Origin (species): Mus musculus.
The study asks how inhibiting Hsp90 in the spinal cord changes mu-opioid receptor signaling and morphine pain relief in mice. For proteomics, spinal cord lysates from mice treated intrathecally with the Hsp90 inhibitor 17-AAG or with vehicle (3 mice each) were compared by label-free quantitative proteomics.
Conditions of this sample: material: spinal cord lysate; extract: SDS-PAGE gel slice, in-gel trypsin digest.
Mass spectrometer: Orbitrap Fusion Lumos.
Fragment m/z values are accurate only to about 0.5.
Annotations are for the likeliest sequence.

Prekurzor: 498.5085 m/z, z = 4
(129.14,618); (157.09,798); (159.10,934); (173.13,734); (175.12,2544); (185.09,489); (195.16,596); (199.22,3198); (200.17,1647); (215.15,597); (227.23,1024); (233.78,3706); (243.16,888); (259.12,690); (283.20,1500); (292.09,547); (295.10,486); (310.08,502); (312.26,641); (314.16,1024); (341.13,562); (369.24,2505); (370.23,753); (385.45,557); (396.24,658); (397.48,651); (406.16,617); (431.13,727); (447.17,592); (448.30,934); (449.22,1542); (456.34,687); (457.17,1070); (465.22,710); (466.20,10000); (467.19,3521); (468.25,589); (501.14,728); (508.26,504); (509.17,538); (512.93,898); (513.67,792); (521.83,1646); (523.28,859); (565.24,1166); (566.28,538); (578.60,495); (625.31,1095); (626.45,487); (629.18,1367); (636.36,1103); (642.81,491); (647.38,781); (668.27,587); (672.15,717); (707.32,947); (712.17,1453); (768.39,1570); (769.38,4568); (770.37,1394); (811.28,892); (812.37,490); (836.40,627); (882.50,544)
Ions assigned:
y1 175.12
y2 312.26
y3 369.24
y3²⁺ 185.09
y4 466.20
y4²⁺ 233.78
y5 565.24
y5²⁺ 283.20
y6 636.36
y7 707.32
y8 836.40
b5 647.38
b8²⁺ 465.22
b9²⁺ 521.83
b11²⁺ 642.81
y2-NH3 295.10
y4-H2O 448.30
b2-H2O 259.12
b4-H2O 501.14
b5-H2O 629.18
b9-H2O²⁺ 512.93
y4-NH3 or y13³⁺ 449.22
y10-NH3²⁺ or y10-H2O²⁺ 523.28
y3+i 370.23
y4+i 467.19
y5+i 566.28
Top candidate: EM(ox)NKQPANILEAAVPGHR [0.99]
Formula: C84H139N27O27S
Calculated mass: 1990.0054 Da
Bonds covered: 11 of 17
Protein: Sodium- and chloride-dependent glycine transporter 2 (Slc6a5, Q761V0)
Species: Mus musculus
Measured neutral mass: 1990.005 Da
Order taken from the database: E1-Q5, P6-N8